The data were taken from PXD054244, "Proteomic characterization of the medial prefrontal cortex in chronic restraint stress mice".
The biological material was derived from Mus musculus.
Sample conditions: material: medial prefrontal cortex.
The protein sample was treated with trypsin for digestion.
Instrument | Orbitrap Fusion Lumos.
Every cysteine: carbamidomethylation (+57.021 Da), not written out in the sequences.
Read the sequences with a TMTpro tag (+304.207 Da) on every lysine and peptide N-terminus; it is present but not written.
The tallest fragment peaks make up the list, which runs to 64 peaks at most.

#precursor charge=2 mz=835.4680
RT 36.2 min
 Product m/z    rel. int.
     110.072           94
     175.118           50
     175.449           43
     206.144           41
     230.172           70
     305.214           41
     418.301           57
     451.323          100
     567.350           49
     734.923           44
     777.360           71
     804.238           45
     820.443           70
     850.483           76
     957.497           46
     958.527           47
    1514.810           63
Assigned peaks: 451.323 is y1 | 850.483 is y4 | 418.301 is b1 | 820.443 is b4 | 110.072 is H immonium | 305.214 is intact tag
Candidate peptides:
- LCIEHFDK - 95%
Mass error: +3.6 ppm
Backbone bonds with an ion: 3 of 7
Taxon: Mus musculus
Precursor neutral mass: 1668.921 Da
Order taken from the database: C2-E4, H5-D7